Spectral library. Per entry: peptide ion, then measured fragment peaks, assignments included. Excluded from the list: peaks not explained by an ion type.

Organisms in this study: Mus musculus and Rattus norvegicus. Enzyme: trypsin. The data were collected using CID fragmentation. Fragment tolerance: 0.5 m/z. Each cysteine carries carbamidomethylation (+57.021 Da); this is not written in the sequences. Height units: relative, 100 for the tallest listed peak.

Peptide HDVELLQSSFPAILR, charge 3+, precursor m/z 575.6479
285.23 36 y5²⁺
288.22 18 y2
354.18 60 b6²⁺
418.26 53 b7²⁺
452.80 50 b8-H2O²⁺
461.67 23 b8²⁺
472.30 19 y4
481.13 12 b4
496.39 47 b9-H2O²⁺
505.37 9 b9²⁺
509.83 28 y9²⁺
551.36 22 y5-H2O
594.23 100 b5
595.22 24 b5 isotope
707.32 71 b6
708.35 16 b6 isotope
716.44 43 y6
717.40 21 y6 isotope
776.13 11 b14²⁺
803.53 23 y7
804.49 11 y7 isotope
835.35 26 b7
836.35 9 b7 isotope
890.45 36 y8
891.49 18 y8 isotope
991.46 33 b9-H2O
Assignment confidence: 0.99

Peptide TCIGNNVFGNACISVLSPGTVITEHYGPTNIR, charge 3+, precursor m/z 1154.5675
657.36 18 y6
742.38 15 b7-NH3
759.41 7 b7
820.48 18 y7
828.13 62 y15²⁺
871.72 39 y16²⁺
928.22 22 y17²⁺
957.48 22 y8
958.55 8 y8 isotope
977.80 8 y18²⁺
1021.36 28 y19²⁺
1067.82 18 y30³⁺
1086.62 13 y9
1187.62 17 y10
1193.47 35 y22²⁺
1250.29 16 y23²⁺
1278.94 97 y24²⁺
1300.66 15 y11
1301.70 8 y11 isotope
1352.13 100 y25²⁺
1392.90 6 y26-H2O²⁺
1402.02 42 y26²⁺
1404.67 10 b13-NH3
1458.97 19 y27²⁺
1516.22 11 y28²⁺
1544.64 49 y29²⁺
1601.25 17 y30²⁺
1654.95 33 y15
1655.94 14 y15 isotope
1741.93 13 y16
1742.78 11 y16 isotope
1807.88 7 b17
Assignment confidence: 0.99